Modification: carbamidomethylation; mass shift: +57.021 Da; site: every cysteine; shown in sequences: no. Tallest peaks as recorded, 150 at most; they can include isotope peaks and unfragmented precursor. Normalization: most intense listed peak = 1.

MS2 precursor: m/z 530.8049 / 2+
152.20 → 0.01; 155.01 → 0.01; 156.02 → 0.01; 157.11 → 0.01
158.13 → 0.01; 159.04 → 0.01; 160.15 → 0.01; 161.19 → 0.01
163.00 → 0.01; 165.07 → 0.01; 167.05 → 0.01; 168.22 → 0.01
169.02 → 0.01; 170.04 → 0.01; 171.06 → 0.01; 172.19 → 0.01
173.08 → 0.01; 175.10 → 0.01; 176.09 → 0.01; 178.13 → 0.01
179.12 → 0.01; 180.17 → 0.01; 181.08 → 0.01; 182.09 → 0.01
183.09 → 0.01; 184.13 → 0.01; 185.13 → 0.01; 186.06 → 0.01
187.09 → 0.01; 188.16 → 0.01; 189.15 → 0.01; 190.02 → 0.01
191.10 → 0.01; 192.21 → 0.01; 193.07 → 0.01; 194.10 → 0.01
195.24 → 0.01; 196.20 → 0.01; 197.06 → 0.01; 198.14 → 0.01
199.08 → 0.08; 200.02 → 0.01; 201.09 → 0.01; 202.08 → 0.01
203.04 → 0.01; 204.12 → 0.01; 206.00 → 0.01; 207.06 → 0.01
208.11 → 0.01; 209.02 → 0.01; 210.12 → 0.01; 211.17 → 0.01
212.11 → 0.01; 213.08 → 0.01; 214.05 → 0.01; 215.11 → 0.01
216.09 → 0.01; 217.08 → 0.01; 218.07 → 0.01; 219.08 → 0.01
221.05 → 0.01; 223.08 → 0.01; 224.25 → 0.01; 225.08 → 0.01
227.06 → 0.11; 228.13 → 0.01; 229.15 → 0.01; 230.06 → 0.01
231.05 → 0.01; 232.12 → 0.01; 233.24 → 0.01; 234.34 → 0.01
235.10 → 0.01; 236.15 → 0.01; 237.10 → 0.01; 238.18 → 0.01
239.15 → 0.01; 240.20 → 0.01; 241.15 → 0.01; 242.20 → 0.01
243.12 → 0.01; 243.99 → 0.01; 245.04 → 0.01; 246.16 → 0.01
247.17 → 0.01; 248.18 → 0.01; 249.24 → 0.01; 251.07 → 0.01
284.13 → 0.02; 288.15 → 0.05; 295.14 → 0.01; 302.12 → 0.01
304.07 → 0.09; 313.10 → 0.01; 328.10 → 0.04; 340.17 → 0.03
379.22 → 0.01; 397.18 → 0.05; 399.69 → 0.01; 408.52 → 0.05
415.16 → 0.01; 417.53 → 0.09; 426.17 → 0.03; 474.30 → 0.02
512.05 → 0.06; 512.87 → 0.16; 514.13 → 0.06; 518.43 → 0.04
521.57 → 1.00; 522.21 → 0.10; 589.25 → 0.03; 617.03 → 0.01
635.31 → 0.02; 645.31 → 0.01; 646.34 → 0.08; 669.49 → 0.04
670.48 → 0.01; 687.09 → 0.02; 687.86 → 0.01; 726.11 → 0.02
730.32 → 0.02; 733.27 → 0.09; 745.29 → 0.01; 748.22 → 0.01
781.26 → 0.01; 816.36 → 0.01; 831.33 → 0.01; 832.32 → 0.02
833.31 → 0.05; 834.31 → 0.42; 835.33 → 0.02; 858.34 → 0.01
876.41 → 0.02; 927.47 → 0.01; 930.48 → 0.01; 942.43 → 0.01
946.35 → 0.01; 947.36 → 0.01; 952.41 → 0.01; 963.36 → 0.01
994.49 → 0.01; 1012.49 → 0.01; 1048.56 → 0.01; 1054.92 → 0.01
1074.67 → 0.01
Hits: {"LLTSGYLQR[Label:13C(6)15N(4)]": "99%"}
PTMs: a heavy SILAC label on R9 | Theoretical neutral mass: 1059.5952 Da | Matched intensity: 63% | Cleavages seen: 6 of 8 | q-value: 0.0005 | Protein match: Ubiquitin thioesterase OTUB1 (OTUB1, Q96FW1) | Organism: Homo sapiens | Observed mass: 1059.595 Da | Residues the ladder does not order: L7-R9
Fragment annotation: a2 199.08; b2 227.06; b3 328.10; b4-18 397.18; y7^2 417.53; y3 426.17; y8^2 474.30; precursor-18^2 521.57; y4 589.25; y5 646.34; y6 733.27; y7 834.31; y7+i 835.33

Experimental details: Source organism: Homo sapiens. Recorded for this sample: strain: 293T; material: cell lysate; extract: streptavidin affinity purification. Proteolysis was carried out with trypsin. Instrument | LTQ Orbitrap Velos. Fragment m/z values are accurate only to about 0.5.